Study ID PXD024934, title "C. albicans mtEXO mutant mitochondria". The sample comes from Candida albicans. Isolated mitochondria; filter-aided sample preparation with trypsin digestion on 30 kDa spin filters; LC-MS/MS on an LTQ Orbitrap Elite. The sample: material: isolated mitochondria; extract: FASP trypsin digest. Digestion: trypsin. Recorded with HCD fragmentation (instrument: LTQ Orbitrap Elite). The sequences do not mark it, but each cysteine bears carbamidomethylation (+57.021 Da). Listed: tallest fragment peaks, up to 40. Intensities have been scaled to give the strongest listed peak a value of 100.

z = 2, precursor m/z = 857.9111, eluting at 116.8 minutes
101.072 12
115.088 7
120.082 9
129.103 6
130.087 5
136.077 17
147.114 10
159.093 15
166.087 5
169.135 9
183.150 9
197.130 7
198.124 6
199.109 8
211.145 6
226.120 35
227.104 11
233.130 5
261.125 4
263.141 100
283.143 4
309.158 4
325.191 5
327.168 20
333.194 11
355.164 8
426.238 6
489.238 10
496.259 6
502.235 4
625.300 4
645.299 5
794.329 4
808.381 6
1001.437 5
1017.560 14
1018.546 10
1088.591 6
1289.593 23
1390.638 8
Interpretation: VPQTPQEFYEYWK
Confidence in the match: near certain
Mods: none
Formula: C83H111N17O23
Precursor mass error: +2.2 ppm
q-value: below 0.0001
Residues the ladder does not order: P5-Y9
What each peak is: y1 147.114 | y2 333.194 | y3 496.259 | y4 625.300 | y9 1289.593 | y9++ 645.299 | y10 1390.638 | y12++ 808.381 | b2 197.130 | b3 325.191 | b4 426.238 | y1-H2O 129.103 | y1-NH3 130.087 | a2 169.135 | int PQT-H2O 309.158 | int PQT 327.168 | int PQE 355.164 | int PQEF 502.235 | immonium Q 101.072 | immonium F 120.082 | immonium Y 136.077 | immonium W 159.093